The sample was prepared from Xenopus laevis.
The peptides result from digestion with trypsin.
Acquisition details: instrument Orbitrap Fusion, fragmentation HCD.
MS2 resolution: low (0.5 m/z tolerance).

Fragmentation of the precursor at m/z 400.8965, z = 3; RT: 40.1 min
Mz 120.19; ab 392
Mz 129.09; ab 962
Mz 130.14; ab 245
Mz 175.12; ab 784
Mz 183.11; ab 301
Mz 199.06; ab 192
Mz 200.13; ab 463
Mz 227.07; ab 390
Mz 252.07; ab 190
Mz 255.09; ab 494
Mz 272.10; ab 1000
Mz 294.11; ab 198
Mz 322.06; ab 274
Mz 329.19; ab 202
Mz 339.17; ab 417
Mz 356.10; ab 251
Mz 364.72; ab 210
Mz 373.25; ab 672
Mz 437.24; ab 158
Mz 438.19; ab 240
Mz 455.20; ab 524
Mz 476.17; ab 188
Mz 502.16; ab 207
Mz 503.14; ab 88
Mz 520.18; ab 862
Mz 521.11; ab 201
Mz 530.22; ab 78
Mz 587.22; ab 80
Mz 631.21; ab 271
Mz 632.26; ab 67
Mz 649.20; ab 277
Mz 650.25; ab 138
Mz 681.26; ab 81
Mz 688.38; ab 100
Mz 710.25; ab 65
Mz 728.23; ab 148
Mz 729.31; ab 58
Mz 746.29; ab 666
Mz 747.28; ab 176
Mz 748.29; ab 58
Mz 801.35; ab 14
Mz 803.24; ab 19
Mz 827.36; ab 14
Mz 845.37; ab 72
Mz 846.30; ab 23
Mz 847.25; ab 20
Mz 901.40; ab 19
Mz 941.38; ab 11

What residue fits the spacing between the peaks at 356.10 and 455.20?
A gap of 99.10 fits valine (V), residue mass 99.07.

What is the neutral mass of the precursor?
A neutral mass of 1199.668 Da follows from (m/z − 1.00728) × 3.

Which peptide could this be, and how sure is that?
- NLKVPEFTPR 99%

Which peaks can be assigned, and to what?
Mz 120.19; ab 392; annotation F immonium
Mz 129.09; ab 962; annotation ?
Mz 130.14; ab 245; annotation ?
Mz 175.12; ab 784; annotation y(1)
Mz 183.11; ab 301; annotation ?
Mz 199.06; ab 192; annotation ?
Mz 200.13; ab 463; annotation a(2)
Mz 227.07; ab 390; annotation ?
Mz 252.07; ab 190; annotation ?
Mz 255.09; ab 494; annotation y(2)-17
Mz 272.10; ab 1000; annotation y(2)
Mz 294.11; ab 198; annotation ?
Mz 322.06; ab 274; annotation ?
Mz 329.19; ab 202; annotation ?
Mz 339.17; ab 417; annotation ?
Mz 356.10; ab 251; annotation b(3)
Mz 364.72; ab 210; annotation y(6)-18^2+
Mz 373.25; ab 672; annotation y(3)
Mz 437.24; ab 158; annotation b(4)-18
Mz 438.19; ab 240; annotation b(4)-17
Mz 455.20; ab 524; annotation b(4)
Mz 476.17; ab 188; annotation ?
Mz 502.16; ab 207; annotation y(4)-18
Mz 503.14; ab 88; annotation ?
Mz 520.18; ab 862; annotation y(4)
Mz 521.11; ab 201; annotation y(4) isotope
Mz 530.22; ab 78; annotation ?
Mz 587.22; ab 80; annotation ?
Mz 631.21; ab 271; annotation y(5)-18
Mz 632.26; ab 67; annotation ?
Mz 649.20; ab 277; annotation y(5)
Mz 650.25; ab 138; annotation y(5) isotope
Mz 681.26; ab 81; annotation b(6)
Mz 688.38; ab 100; annotation ?
Mz 710.25; ab 65; annotation ?
Mz 728.23; ab 148; annotation ?
Mz 729.31; ab 58; annotation ?
Mz 746.29; ab 666; annotation y(6)
Mz 747.28; ab 176; annotation y(6) isotope
Mz 748.29; ab 58; annotation ?
Mz 801.35; ab 14; annotation ?
Mz 803.24; ab 19; annotation ?
Mz 827.36; ab 14; annotation ?
Mz 845.37; ab 72; annotation y(7)
Mz 846.30; ab 23; annotation y(7) isotope
Mz 847.25; ab 20; annotation ?
Mz 901.40; ab 19; annotation ?
Mz 941.38; ab 11; annotation ?

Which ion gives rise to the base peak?
m/z 272.10 is labelled y(2), which refers to the last 2 residues (PR), charge 1+.